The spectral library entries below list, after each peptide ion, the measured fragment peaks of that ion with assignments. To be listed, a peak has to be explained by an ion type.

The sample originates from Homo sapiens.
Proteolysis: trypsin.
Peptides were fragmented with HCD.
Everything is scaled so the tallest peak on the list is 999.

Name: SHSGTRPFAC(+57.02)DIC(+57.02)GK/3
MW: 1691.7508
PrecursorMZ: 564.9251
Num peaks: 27
110.071 220 immonium H
112.087 35 immonium R-17
120.081 40 immonium F
129.102 377 y1-18
130.086 115 y1-17
133.043 117 immonium C(cam)
147.113 171 y1
186.123 69 y2-18
197.103 203 a2
204.134 258 y2
207.088 64 b2-18
225.098 999 b2
294.119 74 b3-18
312.130 76 b3
364.164 231 y3
402.209 60 int(SGTR)
477.249 149 y4
535.912 140 y14^3
558.919 149 precursor-18^3
599.754 73 b11-18^2
608.762 115 b11^2
682.317 105 y12-18^2
691.320 223 y12^2
725.832 66 y13-18^2
734.836 779 y13^2
752.306 29 y6
1067.457 38 y9
Estimated probability: 0.99